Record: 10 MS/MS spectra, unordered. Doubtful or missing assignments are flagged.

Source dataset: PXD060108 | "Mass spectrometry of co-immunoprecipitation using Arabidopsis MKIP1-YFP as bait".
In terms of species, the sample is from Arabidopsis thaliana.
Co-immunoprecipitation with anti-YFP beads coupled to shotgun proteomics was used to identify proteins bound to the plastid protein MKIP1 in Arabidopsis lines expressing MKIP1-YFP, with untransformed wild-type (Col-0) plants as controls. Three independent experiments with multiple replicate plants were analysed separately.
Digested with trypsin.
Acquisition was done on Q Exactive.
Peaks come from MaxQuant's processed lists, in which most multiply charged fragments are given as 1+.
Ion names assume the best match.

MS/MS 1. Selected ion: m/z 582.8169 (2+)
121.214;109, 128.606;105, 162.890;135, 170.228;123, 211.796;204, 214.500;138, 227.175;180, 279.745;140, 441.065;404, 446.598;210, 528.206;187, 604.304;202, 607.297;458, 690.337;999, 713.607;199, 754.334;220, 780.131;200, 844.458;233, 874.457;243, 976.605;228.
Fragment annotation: 607.30 is y5; 754.33 is y6 +M[Oxidation]; 227.18 is b2 +LL; 690.34 is y6-CH4SO; 874.46 is y8-CH4SO
Likeliest peptide: LLALM[Oxidation]GMPFR 90%
Precursor error: -0.2 ppm; Intensity explained: 43%; Backbone bonds with an ion: 3 of 9; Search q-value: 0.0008; Protein's organism: Arabidopsis thaliana; Precursor neutral mass: 1163.619 Da

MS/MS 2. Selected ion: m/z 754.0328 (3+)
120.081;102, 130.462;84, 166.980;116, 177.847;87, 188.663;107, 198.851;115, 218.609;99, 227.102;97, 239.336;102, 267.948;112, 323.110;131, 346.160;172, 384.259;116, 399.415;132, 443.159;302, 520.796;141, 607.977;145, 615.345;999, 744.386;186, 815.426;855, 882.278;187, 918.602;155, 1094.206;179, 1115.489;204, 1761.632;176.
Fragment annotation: 615.35 is y5; 744.39 is y6 +E; 815.43 is y7 +A; 227.10 is internal-PE; 120.08 is imm. F
Likeliest peptide: FTSQLAWADAGPEAAEPEITR 60%
Precursor neutral mass: 2259.077 Da

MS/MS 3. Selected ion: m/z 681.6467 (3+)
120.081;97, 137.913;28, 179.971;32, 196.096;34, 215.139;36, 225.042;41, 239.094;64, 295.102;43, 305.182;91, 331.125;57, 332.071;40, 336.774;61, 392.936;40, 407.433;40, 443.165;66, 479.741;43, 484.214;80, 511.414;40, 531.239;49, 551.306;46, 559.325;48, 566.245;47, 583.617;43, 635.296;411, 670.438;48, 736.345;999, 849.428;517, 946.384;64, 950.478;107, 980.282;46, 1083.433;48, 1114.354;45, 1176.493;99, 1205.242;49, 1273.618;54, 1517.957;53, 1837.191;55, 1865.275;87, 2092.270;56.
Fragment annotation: 305.18 is y3 +GTK; 635.30 is y6 +SQD; 736.35 is y7 +T; 849.43 is y8 +I; 950.48 is y9 +T; 946.38 is b12; 531.24 is y5-NH3; 484.21 is b7-H2O; 1176.49 is b14-H2O; 215.14 is internal-TI; 331.13 is internal-SQD; 120.08 is imm. F
Likeliest peptide: AATGGGSSEGGNFTITSQDGTK 90%
Precursor error: -0.3 ppm; Intensity explained: 67%; Backbone bonds with an ion: 6 of 21; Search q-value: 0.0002; Precursor neutral mass: 2041.918 Da

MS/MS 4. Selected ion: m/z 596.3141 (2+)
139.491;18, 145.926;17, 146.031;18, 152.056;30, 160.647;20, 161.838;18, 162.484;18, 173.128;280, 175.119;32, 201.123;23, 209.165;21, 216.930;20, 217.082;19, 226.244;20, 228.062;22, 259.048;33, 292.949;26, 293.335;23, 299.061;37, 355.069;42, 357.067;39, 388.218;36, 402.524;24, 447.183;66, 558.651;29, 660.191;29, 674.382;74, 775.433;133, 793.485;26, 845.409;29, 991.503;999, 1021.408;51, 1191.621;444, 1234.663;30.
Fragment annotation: 175.12 is y1 +R; 674.38 is y5; 775.43 is y6 +T; 388.22 is y6^2+; 991.50 is y8 +SE; 201.12 is b2 +SI; 173.13 is a2; 1191.62 is precursor; 217.08 is internal-SE
Likeliest peptide: SISETEELKR 90%
Precursor error: -0.5 ppm; Intensity explained: 74%; Backbone bonds with an ion: 4 of 9; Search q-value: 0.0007; Precursor neutral mass: 1190.614 Da

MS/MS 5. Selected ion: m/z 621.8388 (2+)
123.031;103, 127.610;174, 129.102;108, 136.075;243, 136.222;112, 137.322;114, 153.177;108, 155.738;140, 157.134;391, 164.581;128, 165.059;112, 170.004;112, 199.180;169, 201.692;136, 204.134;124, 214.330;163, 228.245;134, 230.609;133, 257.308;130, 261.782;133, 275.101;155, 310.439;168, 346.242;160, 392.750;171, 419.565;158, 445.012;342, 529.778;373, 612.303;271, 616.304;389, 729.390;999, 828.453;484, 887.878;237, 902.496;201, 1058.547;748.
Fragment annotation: 616.30 is y6; 729.39 is y7 +L; 828.45 is y8 +V; 1058.55 is y10 +TE; 529.78 is y10^2+; 129.10 is y1-H2O; 157.13 is a2
Likeliest peptide: AITEVLGTHSSK 90%
Precursor error: +1.2 ppm; Intensity explained: 45%; Backbone bonds with an ion: 4 of 11; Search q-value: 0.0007; Precursor neutral mass: 1241.663 Da

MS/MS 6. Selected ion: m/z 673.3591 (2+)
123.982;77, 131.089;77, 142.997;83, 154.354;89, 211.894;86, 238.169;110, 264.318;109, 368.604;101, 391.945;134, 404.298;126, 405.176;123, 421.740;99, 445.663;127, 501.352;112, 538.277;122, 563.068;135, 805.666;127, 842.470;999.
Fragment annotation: 842.47 is y7; 421.74 is y7^2+; 405.18 is b3 +EFQ
Likeliest peptide: EFQVPQEIISR 60%
Precursor neutral mass: 1344.704 Da

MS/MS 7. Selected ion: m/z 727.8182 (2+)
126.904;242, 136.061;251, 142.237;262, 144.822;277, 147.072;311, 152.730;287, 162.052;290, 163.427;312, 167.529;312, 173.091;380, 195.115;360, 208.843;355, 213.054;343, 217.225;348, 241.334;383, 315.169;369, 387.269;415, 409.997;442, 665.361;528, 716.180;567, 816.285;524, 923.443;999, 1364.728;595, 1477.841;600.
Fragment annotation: 387.27 is y3 +LVR; 665.36 is y5 +YD; 923.44 is y7 +EE; 173.09 is a2
Likeliest peptide: EASDEEEYDLVR 90%
Precursor error: +0.7 ppm; Intensity explained: 24%; Backbone bonds with an ion: 3 of 11; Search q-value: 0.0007; Precursor neutral mass: 1453.622 Da

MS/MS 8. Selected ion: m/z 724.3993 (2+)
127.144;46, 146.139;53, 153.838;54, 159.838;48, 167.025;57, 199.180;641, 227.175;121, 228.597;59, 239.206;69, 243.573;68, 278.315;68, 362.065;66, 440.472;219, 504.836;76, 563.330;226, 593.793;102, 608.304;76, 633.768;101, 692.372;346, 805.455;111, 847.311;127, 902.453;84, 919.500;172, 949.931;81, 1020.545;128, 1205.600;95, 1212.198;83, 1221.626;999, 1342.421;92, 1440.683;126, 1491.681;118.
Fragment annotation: 563.33 is y4; 692.37 is y5 +E; 805.46 is y6 +L; 919.50 is y7 +N; 1020.55 is y8 +T; 1221.63 is y10 +SN; 227.18 is b2 +IL; 199.18 is a2
Likeliest peptide: ILSNTNLEFLQR 99%
Precursor error: +0.7 ppm; Intensity explained: 58%; Backbone bonds with an ion: 6 of 11; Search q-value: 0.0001; Precursor neutral mass: 1446.784 Da

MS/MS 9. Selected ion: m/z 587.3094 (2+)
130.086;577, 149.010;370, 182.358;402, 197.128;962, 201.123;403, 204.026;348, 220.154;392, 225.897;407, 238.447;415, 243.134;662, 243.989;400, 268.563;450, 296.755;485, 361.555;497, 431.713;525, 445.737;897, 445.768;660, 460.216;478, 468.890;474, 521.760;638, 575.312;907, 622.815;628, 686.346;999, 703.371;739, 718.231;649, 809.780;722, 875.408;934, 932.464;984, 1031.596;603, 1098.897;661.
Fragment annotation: 575.31 is y5; 703.37 is y6 +Q; 243.13 is b2 +EL; 130.09 is y1-NH3; 686.35 is y6-NH3
Likeliest peptide: ELEVQVQNSK 90%
Precursor error: +0.5 ppm; Intensity explained: 21%; Backbone bonds with an ion: 3 of 9; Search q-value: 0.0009; Precursor neutral mass: 1172.604 Da

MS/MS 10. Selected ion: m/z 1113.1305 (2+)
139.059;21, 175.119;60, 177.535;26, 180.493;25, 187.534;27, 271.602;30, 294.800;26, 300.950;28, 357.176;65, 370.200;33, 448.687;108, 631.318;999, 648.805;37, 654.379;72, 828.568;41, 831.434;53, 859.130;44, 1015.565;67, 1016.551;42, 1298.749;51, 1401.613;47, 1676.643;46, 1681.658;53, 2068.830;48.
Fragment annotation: 175.12 is y1 +R; 631.32 is y5; 831.43 is y7 +SI; 1015.57 is y9 +AL; 1298.75 is y12 +VLA; 357.18 is b3 +DLQ; 654.38 is b6 +LIA
Likeliest peptide: DLQLIASSVVLAALSIPPFDR 90%
Precursor error: -0.1 ppm; Intensity explained: 67%; Backbone bonds with an ion: 7 of 20; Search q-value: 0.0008; Precursor neutral mass: 2224.246 Da